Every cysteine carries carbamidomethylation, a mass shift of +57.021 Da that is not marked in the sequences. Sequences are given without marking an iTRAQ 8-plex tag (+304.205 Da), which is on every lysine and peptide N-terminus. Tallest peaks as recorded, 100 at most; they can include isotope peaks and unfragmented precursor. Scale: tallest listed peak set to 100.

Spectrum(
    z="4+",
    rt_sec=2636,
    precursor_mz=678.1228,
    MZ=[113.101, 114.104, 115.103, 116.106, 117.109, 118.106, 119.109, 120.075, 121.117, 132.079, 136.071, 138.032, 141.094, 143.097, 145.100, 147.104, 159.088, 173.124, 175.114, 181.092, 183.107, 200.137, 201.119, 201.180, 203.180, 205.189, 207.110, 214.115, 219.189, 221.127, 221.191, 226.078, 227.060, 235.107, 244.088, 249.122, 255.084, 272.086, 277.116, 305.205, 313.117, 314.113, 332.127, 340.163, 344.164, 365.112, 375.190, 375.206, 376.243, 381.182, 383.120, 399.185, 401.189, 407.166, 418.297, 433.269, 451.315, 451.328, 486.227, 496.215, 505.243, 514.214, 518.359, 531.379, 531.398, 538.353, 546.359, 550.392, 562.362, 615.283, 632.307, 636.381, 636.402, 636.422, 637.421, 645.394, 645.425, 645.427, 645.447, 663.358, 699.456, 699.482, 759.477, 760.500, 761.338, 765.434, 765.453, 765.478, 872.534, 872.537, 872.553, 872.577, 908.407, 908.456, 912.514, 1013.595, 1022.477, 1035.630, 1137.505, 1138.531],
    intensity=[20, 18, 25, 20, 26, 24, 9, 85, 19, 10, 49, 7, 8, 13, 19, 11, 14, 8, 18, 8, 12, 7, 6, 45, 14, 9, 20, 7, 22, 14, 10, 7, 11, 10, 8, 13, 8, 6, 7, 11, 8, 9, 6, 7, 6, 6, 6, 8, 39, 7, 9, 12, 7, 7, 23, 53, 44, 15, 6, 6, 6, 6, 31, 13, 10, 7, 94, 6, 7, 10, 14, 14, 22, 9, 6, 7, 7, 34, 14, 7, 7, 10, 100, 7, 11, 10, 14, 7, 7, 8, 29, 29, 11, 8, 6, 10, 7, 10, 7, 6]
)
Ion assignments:
reporter 114.104
reporter 115.103
reporter 116.106
reporter 117.109
reporter 118.106
reporter 119.109
reporter 121.117
b1 376.243
b2 433.269
y1 451.315
a3 518.359
b3 546.359
y2-NH3 562.362
y3 636.402
b4 645.425
b5 759.477
y4 765.434
b6 872.553
y5 912.514
b7 1035.630
Proposed peptide: AGLVNLYQDSSMLTFEGQK (prob. 99%)
Mods: only the fixed ones | Error: +11.7 ppm | Share of listed intensity explained: 38% | Bonds covered: 11 of 18 | Protein: histidine kinase (Ahy_A03g010155, A0A445DLE0) | Residues: 1122-1140 | Taxon: Arachis hypogaea | Neutral mass: 2708.462 Da | Order not shown by the fragments: Q8-T14, G17-Q18

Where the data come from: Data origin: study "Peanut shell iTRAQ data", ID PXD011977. Material from Arachis hypogaea was analysed. Sample details: run type: fraction series; material: shell; extract: high-pH reversed-phase peptide fraction; itraq channels: mixed treatment conditions. Digestion: trypsin. MS instrument: TripleTOF 5600.